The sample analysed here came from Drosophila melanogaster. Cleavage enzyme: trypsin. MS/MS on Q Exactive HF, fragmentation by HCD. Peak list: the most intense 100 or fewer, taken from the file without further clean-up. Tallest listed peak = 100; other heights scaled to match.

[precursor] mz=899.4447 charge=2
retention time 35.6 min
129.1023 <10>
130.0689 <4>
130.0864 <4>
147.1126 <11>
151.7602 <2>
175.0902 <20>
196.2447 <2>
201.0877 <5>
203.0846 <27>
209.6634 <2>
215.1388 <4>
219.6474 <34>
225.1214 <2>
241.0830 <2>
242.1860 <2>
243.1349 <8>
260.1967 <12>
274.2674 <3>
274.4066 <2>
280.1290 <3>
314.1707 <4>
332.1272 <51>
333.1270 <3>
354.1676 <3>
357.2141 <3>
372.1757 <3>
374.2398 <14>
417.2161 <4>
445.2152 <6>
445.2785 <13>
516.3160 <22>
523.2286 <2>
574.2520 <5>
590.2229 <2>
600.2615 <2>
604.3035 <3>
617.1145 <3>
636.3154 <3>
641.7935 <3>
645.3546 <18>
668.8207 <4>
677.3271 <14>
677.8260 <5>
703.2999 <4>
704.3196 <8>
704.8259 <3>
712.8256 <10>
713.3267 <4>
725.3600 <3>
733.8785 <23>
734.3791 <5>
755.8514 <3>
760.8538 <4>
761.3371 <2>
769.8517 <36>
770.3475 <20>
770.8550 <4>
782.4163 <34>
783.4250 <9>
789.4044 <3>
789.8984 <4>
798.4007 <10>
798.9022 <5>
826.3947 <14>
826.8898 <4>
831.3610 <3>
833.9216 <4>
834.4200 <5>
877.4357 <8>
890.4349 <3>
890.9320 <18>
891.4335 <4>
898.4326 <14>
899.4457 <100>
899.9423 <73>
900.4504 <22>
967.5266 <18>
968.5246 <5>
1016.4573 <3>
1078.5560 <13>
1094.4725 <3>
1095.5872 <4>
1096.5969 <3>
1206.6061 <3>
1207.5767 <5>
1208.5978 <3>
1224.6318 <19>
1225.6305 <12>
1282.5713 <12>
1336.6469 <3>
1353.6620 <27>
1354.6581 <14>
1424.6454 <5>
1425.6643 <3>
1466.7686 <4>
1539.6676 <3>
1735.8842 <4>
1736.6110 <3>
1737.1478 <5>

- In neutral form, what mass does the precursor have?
  Neutral mass = 2 × (m/z − 1.00728) = 1796.875 Da.

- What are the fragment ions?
  899.4457 → p(2+)
899.9423 → p(2+) M+1
332.1272 → b3
769.8517 → b13(2+)
782.4163 → y7
1353.6620 → y11
203.0846 → b2
733.8785 → y12(2+)
516.3160 → y5
900.4504 → p(2+) M+2
770.3475 → b13(2+) M+1
175.0902 → a2
1224.6318 → y10
890.9320 → p-NH3(2+)
967.5266 → y8
645.3546 → y6
677.3271 → y11(2+)
1354.6581 → y11 M+1
826.3947 → b14(2+)
374.2398 → y3
445.2785 → y4
1078.5560 → y9-NH3
260.1967 → y2
1225.6305 → y10 M+1
1282.5713 → b10
147.1126 → y1
129.1023 → y1-H2O
798.4007 → y13(2+)
712.8256 → b12(2+)
783.4250 → y7 M+1
704.3196 → b12-NH3(2+)
243.1349 → int. EL
445.2152 → b4
734.3791 → y12(2+) M+1
798.9022 → y13(2+) M+1
1424.6454 → b12
968.5246 → y8 M+1
201.0877 → int. AE
677.8260 → y11(2+) M+1
834.4200 → y14(2+) M+1
574.2520 → b5
789.8984 → y13-NH3(2+)
770.8550 → b13(2+) M+2
703.2999 → b6
833.9216 → y14(2+)
760.8538 → b13-H2O(2+)
417.2161 → a4
891.4335 → p-NH3(2+) M+1
1095.5872 → y9
215.1388 → int. EL-CO
668.8207 → y11-NH3(2+)
314.1707 → int. AEL
130.0864 → y1-NH3
826.8898 → b14(2+) M+1
1466.7686 → y12
713.3267 → b12(2+) M+1
1096.5969 → y9 M+1
890.4349 → p-H2O(2+)
1206.6061 → y10-H2O
831.3610 → b7
372.1757 → int. ELE
1016.4573 → b8
354.1676 → int. ELE-H2O
357.2141 → y3-NH3
789.4044 → y13-H2O(2+)
725.3600 → y12-NH3(2+)
1336.6469 → y11-NH3
704.8259 → b12-NH3(2+) M+1
641.7935 → b10(2+)
333.1270 → b3 M+1
604.3035 → y10-NH3(2+)
761.3371 → b13-NH3(2+)
242.1860 → y2-H2O
225.1214 → int. EL-H2O

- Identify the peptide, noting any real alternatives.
  MAELEEQK(cam)HEAANLK, 0.90